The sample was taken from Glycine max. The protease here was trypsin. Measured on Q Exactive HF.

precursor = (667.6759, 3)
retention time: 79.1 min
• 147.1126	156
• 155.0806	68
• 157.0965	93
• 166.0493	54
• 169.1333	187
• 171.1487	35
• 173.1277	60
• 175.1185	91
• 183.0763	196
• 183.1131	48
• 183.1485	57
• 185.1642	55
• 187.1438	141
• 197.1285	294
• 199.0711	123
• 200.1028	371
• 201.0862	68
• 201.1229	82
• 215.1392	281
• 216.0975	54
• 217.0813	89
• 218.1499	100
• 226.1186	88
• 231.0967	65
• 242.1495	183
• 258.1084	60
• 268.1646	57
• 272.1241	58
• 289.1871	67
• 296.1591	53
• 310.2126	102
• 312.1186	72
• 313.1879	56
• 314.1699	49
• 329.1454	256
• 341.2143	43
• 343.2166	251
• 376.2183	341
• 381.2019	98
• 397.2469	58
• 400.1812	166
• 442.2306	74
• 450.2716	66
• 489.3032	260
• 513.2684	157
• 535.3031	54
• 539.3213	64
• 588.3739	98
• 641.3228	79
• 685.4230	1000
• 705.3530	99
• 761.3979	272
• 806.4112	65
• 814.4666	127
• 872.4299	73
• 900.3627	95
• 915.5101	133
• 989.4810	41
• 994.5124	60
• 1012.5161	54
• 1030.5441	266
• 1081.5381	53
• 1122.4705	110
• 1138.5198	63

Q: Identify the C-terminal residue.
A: Lysine [K].

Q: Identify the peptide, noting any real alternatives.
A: AQEALQSSGVDTEPVISAAK (confidence 99%)

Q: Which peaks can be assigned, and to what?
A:
m/z 685.4230: y7
m/z 200.1028: b2
m/z 376.2183: y4
m/z 197.1285: int(PV)
m/z 1030.5441: y10
m/z 489.3032: y5
m/z 329.1454: b3
m/z 343.2166: y7(2+)
m/z 183.0763: b2-NH3
m/z 169.1333: int(PV-CO)
m/z 242.1495: int(LQ)
m/z 400.1812: b4
m/z 513.2684: b5
m/z 147.1126: y1
m/z 915.5101: y9
m/z 814.4666: y8
m/z 199.0711: int(DT-H2O)
m/z 310.2126: int(PVI)
m/z 218.1499: y2
m/z 588.3739: y6
m/z 157.0965: int(GV)
m/z 217.0813: int(DT)
m/z 201.1229: y2-NH3
m/z 641.3228: b6
m/z 442.2306: int(QEAL)
m/z 312.1186: b3-NH3
m/z 201.0862: int(EA)
m/z 289.1871: y3
m/z 231.0967: int(TE)
m/z 539.3213: int(PVISAA)
m/z 258.1084: int(QE)
m/z 397.2469: int(PVIS)
m/z 272.1241: int(GVD)
m/z 313.1879: int(ALQ)
m/z 216.0975: int(QS)
m/z 296.1591: int(EAL-H2O)
m/z 314.1699: int(EAL)

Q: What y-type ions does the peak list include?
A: y1, y2, y3, y4, y5, y6, y7, y8, y9 and y10.

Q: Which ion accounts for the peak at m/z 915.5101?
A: The m/z 915.5101 peak is y9, meaning the last 9 residues (TEPVISAAK), charge 1+.

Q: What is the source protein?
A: Extracellular Ca2+ sensing receptor (cas, B0FPA3), residues 144 to 163.